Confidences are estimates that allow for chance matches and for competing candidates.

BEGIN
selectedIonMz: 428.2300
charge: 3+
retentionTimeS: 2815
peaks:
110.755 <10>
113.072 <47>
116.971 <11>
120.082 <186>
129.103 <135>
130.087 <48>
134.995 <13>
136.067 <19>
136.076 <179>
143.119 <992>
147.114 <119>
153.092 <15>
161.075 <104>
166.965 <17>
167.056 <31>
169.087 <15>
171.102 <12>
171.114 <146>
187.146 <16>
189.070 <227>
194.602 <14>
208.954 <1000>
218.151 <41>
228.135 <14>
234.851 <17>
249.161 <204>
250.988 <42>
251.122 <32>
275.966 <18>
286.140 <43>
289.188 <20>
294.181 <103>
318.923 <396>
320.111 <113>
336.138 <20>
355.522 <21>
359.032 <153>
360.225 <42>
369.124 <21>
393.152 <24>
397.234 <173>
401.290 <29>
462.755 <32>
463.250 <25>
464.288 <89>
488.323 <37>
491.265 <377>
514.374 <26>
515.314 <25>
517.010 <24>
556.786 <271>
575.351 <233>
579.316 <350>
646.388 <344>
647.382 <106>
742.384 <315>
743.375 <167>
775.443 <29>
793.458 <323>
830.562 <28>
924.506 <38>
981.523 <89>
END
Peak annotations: y1 at 147.114 | y2 at 218.151 | y3 at 289.188 | y4 at 360.225 | y5 at 488.323 | y6 at 575.351 | y7 at 646.388 | y8 at 793.458 | y8++ at 397.234 | y9 at 924.506 | y9++ at 462.755 | y10 at 981.523 | y10++ at 491.265 | y11++ at 556.786 | b2 at 171.114 | y1-H2O at 129.103 | y1-NH3 at 130.087 | y8-H2O at 775.443 | a2 at 143.119 | int(MG-CO) at 161.075 | int(MG) at 189.070 | int(MGM) at 320.111 | int(GMF) at 336.138 | imm. F at 120.082
Hits:
- GIMGMFASKAAAK [0.99]
Modifications: none
Precursor error: +8.4 ppm
Matched intensity: 53%
Observed mass: 1281.668 Da
Residues the ladder does not order: G1-I2

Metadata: This one is from Homo sapiens. Proteins were proteolysed with trypsin. Peptides were fragmented with HCD.